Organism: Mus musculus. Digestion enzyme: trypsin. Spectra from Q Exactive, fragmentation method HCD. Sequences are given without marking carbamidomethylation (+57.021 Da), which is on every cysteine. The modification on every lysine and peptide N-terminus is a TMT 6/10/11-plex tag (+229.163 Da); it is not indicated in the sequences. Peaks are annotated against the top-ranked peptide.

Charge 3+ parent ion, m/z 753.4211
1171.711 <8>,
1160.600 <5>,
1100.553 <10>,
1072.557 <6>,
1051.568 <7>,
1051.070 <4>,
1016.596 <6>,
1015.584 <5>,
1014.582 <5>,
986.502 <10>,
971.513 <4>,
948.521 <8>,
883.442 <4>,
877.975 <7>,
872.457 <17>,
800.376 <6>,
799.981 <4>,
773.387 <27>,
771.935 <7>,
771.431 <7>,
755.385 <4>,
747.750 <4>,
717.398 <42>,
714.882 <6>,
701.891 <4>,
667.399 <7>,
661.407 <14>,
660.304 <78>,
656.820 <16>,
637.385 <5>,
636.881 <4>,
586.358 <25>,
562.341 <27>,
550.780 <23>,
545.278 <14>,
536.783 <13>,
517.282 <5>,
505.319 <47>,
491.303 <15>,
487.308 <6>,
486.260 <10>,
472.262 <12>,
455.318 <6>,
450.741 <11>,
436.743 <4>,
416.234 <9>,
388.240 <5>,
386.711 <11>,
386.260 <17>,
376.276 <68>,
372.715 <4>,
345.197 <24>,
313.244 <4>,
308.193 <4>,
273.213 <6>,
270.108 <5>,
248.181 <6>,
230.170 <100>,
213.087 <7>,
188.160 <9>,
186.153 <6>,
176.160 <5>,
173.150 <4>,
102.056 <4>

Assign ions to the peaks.
376.28,y1
505.32,y2
717.40,y4
1171.71,y6
586.36,y6++
636.88,y7++
799.98,y10++
345.20,b1
416.23,b2
545.28,b3
660.30,b4
773.39,b5
872.46,b6
986.50,b7
771.43,b10++
487.31,y2-H2O
948.52,y13-H2O++
388.24,a2
517.28,a3
747.75,parent-NH3+++
213.09,internal PD
455.32,internal PK
667.40,internal PKPD
102.06,Imm-E
230.17,intact tag
637.39,y7++ 13C
771.94,b10++ 13C

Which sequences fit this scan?
DAEDIVNTPKPDEK, probability 0.99

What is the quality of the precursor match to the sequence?
Compared with the calculated m/z (753.4210), the error amounts to +0.2 ppm.